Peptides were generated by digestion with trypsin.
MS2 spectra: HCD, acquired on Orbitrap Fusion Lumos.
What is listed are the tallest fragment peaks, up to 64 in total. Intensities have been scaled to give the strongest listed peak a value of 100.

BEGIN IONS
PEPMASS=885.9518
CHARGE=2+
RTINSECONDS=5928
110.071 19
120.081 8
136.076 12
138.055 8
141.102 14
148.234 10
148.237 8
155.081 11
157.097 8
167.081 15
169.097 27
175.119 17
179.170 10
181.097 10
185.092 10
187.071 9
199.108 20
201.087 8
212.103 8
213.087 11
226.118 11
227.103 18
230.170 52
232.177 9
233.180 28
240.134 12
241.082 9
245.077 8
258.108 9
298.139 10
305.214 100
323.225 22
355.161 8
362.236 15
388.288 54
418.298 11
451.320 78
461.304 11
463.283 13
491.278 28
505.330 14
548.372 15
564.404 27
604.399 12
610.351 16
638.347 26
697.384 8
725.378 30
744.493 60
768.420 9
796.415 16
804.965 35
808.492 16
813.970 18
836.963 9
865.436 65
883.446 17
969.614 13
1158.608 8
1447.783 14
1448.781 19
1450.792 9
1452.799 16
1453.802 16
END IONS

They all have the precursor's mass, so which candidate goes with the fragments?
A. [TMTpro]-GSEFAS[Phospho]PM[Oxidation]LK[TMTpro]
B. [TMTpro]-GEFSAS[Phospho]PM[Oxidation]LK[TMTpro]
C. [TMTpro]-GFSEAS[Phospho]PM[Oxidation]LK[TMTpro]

[TMTpro]-GEFSAS[Phospho]PM[Oxidation]LK[TMTpro], choice B.

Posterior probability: 99%
Explained peaks: immonium F = 120.081, tag ion = 305.214, b1 = 362.236, y1 = 451.320, a2 = 463.283, b2 = 491.278, y2 = 564.404, a3 = 610.351, b3 = 638.347, a4 = 697.384, b4 = 725.378, y4-CH4SO = 744.493, a5 = 768.420, b5 = 796.415, y4 = 808.492, p-H3PO4++ = 836.963, b6-H3PO4 = 865.436